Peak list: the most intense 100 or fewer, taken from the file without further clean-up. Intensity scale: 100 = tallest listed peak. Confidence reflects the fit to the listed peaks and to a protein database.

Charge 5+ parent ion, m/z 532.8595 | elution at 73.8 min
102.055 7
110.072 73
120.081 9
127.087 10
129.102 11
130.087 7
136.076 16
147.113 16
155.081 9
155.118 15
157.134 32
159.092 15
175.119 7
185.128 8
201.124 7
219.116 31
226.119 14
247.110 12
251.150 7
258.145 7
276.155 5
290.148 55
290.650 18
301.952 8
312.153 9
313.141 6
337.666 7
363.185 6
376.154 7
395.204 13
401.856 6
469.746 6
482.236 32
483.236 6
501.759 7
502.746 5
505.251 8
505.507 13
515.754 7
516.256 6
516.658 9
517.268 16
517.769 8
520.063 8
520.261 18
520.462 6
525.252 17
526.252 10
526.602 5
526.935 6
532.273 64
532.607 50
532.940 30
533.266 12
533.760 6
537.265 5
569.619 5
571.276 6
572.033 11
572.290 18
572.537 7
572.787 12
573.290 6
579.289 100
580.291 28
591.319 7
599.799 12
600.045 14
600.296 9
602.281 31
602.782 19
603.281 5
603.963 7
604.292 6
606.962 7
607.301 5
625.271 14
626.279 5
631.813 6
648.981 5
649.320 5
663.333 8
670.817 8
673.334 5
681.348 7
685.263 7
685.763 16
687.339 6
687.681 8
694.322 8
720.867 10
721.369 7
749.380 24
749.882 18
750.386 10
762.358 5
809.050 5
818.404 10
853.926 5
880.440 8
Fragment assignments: [(579.289, "y(5)"), (110.072, "H immonium"), (290.148, "y(5)^2"), (482.236, "y(4)"), (602.281, "y(10)^2"), (219.116, "a(2)"), (580.291, "y(5) isotope"), (602.782, "y(10)^2 isotope"), (520.261, "parent-64^5 isotope"), (290.650, "y(5)^2 isotope"), (136.076, "Y immonium"), (226.119, "PQ internal"), (625.271, "PQFHD internal"), (395.204, "y(3)"), (247.110, "b(2)"), (120.081, "F immonium"), (312.153, "b(3)-64"), (694.322, "y(6)"), (520.063, "parent-64^5"), (670.817, "y(11)^2"), (251.150, "HL internal"), (376.154, "b(3)"), (102.055, "E immonium"), (175.119, "y(1)"), (603.963, "y(15)^3"), (687.339, "y(17)^3"), (483.236, "y(4) isotope"), (604.292, "y(15)^3 isotope"), (520.462, "parent-64^5 2nd isotope"), (401.856, "y(10)^3"), (626.279, "PQFHD internal isotope"), (603.281, "y(10)^2 2nd isotope"), (537.265, "b(5)-64")]
ID: M[Oxidation]VEPQHLDQLLHPQFHDPSGYR (prob. 99%)
Molecular formula: C118H174N34O35S
Mass error: +0.4 ppm
Intensity explained: 45%
Backbone bonds with an ion: 11 of 21
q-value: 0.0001

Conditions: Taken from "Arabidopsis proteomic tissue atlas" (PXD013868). The biological source of the sample is Arabidopsis thaliana. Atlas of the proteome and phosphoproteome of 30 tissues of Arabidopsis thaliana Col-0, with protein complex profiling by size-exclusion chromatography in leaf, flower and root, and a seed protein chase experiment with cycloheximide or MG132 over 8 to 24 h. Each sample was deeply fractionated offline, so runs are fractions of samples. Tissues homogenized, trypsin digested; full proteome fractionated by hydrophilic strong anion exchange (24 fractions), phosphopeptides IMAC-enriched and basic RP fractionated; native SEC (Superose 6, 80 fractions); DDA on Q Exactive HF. Digestion enzyme: trypsin. Mass spectrometer Q Exactive HF, fragmentation HCD.